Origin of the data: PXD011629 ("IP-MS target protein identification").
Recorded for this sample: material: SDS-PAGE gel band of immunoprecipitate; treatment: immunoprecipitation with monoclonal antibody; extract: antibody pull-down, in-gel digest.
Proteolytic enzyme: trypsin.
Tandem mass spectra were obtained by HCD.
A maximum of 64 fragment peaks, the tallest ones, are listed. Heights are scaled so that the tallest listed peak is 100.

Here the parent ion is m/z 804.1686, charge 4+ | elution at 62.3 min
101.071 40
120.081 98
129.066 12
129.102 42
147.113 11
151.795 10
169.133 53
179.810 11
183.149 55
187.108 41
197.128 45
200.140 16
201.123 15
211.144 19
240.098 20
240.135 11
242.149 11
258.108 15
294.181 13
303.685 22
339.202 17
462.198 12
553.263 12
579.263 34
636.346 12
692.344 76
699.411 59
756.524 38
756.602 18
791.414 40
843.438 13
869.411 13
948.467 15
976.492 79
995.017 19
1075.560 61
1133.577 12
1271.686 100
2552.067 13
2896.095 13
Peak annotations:
101.07 immonium Q
120.08 immonium F
129.10 y1-H2O
147.11 y1
169.13 PV-CO internal
197.13 PV internal
200.14 KA internal
240.10 QE-H2O internal
242.15 LQ internal
258.11 QE internal
579.26 y5
636.35 y12 2+
692.34 y6
791.41 y7
843.44 b16 2+
976.49 y9
1075.56 y10
1271.69 y12
Sequence: LGFM[Oxidation]SAFVKASAFALQEQPVVNAVIDDTTK (fairly confident)
Modified residues: oxidation on M4
Formula: C145H229N35O45S
Precursor error: +0.8 ppm
Explained intensity: 63%
From protein: Dihydrolipoyllysine-residue succinyltransferase component of 2-oxoglutarate dehydrogenase complex, mitochondrial (DLST, P36957)
Location: 278-307
Organism: Homo sapiens
Order not shown by the fragments: L1-Q16, E17-Q18, P19-V20, N22-A23, D26-T29